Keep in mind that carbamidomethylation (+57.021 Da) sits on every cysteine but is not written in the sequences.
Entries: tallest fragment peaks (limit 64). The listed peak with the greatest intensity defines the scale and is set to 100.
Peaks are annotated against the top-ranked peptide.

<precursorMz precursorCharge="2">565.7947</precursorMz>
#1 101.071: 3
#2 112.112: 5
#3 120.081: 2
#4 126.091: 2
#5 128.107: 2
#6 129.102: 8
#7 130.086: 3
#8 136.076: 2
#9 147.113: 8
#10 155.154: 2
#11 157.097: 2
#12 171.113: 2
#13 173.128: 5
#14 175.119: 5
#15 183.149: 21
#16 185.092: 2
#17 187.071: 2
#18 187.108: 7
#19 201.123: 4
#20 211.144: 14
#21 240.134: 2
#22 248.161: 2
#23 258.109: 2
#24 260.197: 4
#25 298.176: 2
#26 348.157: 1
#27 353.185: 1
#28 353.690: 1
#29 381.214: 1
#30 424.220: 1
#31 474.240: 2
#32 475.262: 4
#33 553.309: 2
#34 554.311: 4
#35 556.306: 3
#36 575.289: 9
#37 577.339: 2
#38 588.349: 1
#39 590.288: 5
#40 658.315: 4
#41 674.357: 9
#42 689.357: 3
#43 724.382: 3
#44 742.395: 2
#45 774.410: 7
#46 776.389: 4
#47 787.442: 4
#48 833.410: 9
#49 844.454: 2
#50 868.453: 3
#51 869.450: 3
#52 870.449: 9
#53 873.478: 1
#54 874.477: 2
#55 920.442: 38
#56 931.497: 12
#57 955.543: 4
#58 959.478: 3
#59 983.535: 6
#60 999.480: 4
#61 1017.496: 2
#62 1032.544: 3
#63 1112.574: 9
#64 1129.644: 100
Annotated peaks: 175.119 y1 +R, 475.262 y4 +QTA, 590.288 y5 +D, 689.357 y6 +V, 776.389 y7 +S, 833.410 y8 +G, 920.442 y9 +S, 211.144 b2 +(+26)-LA, 298.176 b3 +S, 424.220 b5-18, 112.112 a1, 183.149 a2, 101.071 imm. Q
Candidate sequences:
* (+26)-LASGSVDQTAR: 0.35
* anything else: 0.65
Observed mass: 1129.575 Da

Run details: Sampled organism(s): Nicotiana benthamiana. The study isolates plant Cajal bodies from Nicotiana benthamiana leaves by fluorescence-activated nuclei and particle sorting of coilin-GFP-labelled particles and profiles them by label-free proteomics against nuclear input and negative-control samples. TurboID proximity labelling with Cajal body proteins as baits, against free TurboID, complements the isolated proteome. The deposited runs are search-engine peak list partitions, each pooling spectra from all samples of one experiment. Conditions of this sample: material: leaf nuclear fractions and isolated Cajal bodies; extract: fluorescence-activated sorted nuclei and particles, crosslink reversed; method: label-free, Orbitrap Exploris 480, top20 HCD; pooled peak list. Peptides were generated by digestion with trypsin. These are deconvoluted peaks, so an ion of higher charge, the precursor included, can appear at its 1+ m/z.